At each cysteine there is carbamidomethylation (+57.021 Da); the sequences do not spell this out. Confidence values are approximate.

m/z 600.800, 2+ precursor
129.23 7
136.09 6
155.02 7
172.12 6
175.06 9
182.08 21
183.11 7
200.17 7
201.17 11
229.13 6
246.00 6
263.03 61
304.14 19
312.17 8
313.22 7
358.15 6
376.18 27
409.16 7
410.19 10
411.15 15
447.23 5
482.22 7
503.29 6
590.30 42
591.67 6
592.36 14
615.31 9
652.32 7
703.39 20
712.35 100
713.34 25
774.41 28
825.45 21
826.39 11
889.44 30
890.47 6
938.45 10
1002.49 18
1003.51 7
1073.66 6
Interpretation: DM[+15.9949]ILPPVDER 99%
Molecular formula: C51H85N13O18S | Calculated mass: 1199.5856 Da | Cleavages seen: 6 of 9 | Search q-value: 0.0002 | Precursor neutral mass: 1199.585 Da | Order taken from the database: D1-M2, P6-D8
What each peak is:
mz,ion
175.06,y1
246.00,b2-NH3
263.03,b2
304.14,y2
358.15,b3-H2O
376.18,b3
615.31,y5
712.35,y6
713.34,y6 iso1
825.45,y7
826.39,y7 iso1
938.45,y8

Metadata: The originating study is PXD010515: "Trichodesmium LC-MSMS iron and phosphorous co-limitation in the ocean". The sample was obtained from Trichodesmium erythraeum IMS101. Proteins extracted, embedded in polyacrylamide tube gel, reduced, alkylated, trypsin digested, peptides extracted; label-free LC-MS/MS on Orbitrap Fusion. Sample conditions: strain: IMS101. The peptides come from proteins digested with trypsin. Run on Orbitrap Fusion. MS2 resolution: low (0.5 m/z tolerance).